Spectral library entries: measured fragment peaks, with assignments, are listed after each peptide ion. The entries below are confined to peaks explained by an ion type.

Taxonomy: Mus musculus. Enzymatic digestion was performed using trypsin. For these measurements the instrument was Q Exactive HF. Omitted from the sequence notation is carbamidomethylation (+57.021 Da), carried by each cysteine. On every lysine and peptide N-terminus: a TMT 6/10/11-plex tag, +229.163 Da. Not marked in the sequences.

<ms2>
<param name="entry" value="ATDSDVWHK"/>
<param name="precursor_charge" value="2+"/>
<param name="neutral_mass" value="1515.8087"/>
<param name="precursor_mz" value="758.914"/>
<mz>110.072 159.092 230.171 273.213 301.208 376.276 513.335 517.283 699.414 701.331 719.342 798.485 818.411 976.494 1000.539 1004.492</mz>
<intensity>42 5 100 9 12 39 27 21 13 4 56 7 21 5 5 10</intensity>
<ann>"imm H" "imm W" "intact tag" "a1" "b1" "y1" "y2" "b3" "y3" "b5-H2O" "b5" "y4" "b6" "a7" "y6" "b7"</ann>
</ms2>
Confidence: 99%

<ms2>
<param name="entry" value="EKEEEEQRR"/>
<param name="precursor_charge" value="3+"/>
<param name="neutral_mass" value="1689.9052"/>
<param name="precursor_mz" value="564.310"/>
<mz>102.056 112.088 157.109 158.093 175.119 230.171 331.218 359.188 359.213 423.261 487.783 552.306 558.636 616.827 666.857 680.852</mz>
<intensity>6 24 7 14 100 37 6 3 9 5 9 12 20 15 8 6</intensity>
<ann>"imm E" "imm R-NH3" "y1-H2O" "y1-NH3" "y1" "intact tag" "y2" "y5 2+" "b1" "b3 2+" "b4 2+" "b5 2+" "prec-NH3 3+" "b6 2+" "y8 2+" "b7 2+"</ann>
</ms2>
Confidence: 99%

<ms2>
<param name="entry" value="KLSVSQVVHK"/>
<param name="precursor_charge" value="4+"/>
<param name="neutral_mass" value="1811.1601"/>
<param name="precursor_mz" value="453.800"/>
<mz>101.072 110.072 216.098 230.171 237.135 257.171 294.218 306.706 350.760 376.276 394.276 443.810 478.321 487.327 513.335 542.351 551.357 587.432 600.891 612.404 711.475 787.547 886.614 973.648 1101.712</mz>
<intensity>20 67 3 64 3 43 9 2 7 100 55 38 35 69 76 18 74 3 10 19 2 3 2 12 3</intensity>
<ann>"imm Q" "imm H" "int. SQ" "intact tag" "int. VH" "y2 2+" "b1 2+" "y3 2+" "b2 2+" "y1" "b3 2+" "b4 2+" "b5-H2O 2+" "b5 2+" "y2" "b6-H2O 2+" "b6 2+" "b1" "b7 2+" "y3" "y4" "b3" "b4" "b5" "b6"</ann>
</ms2>
Confidence: 99%

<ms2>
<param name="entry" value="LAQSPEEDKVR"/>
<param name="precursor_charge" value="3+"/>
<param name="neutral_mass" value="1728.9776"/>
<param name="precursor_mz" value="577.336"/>
<mz>101.072 158.093 175.119 230.171 274.188 315.260 316.227 343.255 373.740 414.292 438.262 514.357 542.352 551.311 601.391 611.372 614.420 629.383 631.445 650.343 694.373 828.430 855.479 1099.550 1101.614 1188.645</mz>
<intensity>8 5 28 100 3 12 15 20 5 23 5 5 22 5 6 4 4 17 7 4 4 3 3 7 13 8</intensity>
<ann>"imm Q" "y1-NH3" "y1" "intact tag" "y2" "a1" "y3 2+" "b1" "y4 2+" "b2" "y5 2+" "a3" "b3" "y7 2+" "a4" "b4-H2O" "y3-NH3" "b4" "y3" "y9-NH3 2+" "y10 2+" "int. PEEDK" "b6" "b8" "y7" "y8"</ann>
</ms2>
Confidence: 99%